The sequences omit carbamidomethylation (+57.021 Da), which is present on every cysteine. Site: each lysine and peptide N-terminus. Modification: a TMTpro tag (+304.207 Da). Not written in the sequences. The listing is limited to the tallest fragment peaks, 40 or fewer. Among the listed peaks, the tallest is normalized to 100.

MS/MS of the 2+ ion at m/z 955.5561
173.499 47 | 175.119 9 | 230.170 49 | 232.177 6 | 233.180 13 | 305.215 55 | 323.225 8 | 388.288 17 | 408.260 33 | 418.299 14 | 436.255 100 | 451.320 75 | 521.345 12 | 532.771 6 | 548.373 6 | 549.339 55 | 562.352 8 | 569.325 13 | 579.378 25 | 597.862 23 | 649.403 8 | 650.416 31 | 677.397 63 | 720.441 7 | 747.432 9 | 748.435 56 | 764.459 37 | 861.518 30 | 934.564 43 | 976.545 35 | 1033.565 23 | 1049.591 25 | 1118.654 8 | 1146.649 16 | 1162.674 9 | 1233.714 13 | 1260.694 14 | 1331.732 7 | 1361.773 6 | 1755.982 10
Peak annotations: y1 +K (451.320) | y2 +Q (579.378) | y3 +A (650.416) | y4 +N (764.459) | y6 +GI (934.564) | y7 +D (1049.591) | y8 +I (1162.674) | y9 +A (1233.714) | y10 +Q (1361.773) | b1 +M (436.255) | b2 +I (549.339) | b3 +Q (677.397) | b4 +A (748.435) | b5 +I (861.518) | b6 +D (976.545) | b7 +G (1033.565) | b8 +I (1146.649) | b9 +N (1260.694) | b10 +A (1331.732) | y2-NH3 (562.352) | y4-NH3 (747.432) | a1 (408.260) | a2 (521.345) | a3 (649.403) | a4 (720.441) | a8 (1118.654) | intact tag (305.215)
Assignment: MIQAIDGINAQK - 99%
Chemical formula: C71[13C]14H146N18[15N]4O24S | Bond coverage: 11 of 11 | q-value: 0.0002 | Source protein: Adenylate cyclase type 2 (Adcy2, P26769) | Location: 556-567 | Protein's organism: Rattus norvegicus | Measured neutral mass: 1909.098 Da | Residues whose order the peaks leave open: none

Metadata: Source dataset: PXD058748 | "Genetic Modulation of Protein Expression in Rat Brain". Species sampled: Rattus norvegicus. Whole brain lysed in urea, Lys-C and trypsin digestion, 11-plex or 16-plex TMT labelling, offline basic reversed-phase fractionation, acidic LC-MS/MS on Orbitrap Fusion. The sample: material: whole brain. Protein digestion was performed with trypsin. How were the spectra acquired? On Orbitrap Fusion, using HCD.